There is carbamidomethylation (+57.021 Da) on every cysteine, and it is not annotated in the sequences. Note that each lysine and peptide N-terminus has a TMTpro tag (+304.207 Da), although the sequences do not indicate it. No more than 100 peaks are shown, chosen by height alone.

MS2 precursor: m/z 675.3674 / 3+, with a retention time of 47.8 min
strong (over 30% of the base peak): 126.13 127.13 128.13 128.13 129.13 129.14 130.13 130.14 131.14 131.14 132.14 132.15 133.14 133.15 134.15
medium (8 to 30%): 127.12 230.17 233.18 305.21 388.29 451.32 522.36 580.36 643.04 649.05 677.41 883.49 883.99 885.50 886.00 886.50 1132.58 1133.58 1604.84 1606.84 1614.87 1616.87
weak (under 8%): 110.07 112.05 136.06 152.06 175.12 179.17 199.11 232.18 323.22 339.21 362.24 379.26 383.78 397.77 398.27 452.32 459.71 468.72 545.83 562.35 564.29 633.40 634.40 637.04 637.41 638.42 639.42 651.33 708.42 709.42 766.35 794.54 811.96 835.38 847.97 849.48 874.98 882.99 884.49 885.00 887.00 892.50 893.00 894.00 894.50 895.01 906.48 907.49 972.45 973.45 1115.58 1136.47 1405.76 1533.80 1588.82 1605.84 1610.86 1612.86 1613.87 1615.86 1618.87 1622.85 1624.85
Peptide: GKPES(ph)EGEAK
Estimated confidence: very high, 99%
Formula: C66[13C]21H146N15[15N]6O30P; Calculated monoisotopic mass: 2023.0809 Da; Precursor mass error: -0.2 ppm; Protein: Transcription elongation factor A protein-like 4 (TCEAL4, Q96EI5)
Annotation: reporter ion = 126.13, reporter ion = 127.12, reporter ion = 127.13, reporter ion = 128.13, reporter ion = 128.13, reporter ion = 129.13, reporter ion = 129.14, reporter ion = 130.13, reporter ion = 130.14, reporter ion = 131.14, reporter ion = 131.14, reporter ion = 132.14, reporter ion = 132.15, reporter ion = 133.14, reporter ion = 133.15, reporter ion = 134.15, intact tag = 305.21, b1 = 362.24, b2²⁺ = 397.77, b2²⁺ isotope = 398.27, y1 = 451.32, y1 isotope = 452.32, y2 = 522.36, y4 = 708.42, y4 isotope = 709.42, b2 = 794.54, y6-H3PO4 = 906.48, y6-H3PO4 isotope = 907.49, y8-H3PO4 = 1132.58, y8-H3PO4 isotope = 1133.58

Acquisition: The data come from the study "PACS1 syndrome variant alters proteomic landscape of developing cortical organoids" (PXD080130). Sampled organism(s): Homo sapiens. Recorded for this sample: material: cortical organoids. The peptides result from digestion with trypsin. Spectra from Orbitrap Fusion Lumos, fragmentation method HCD.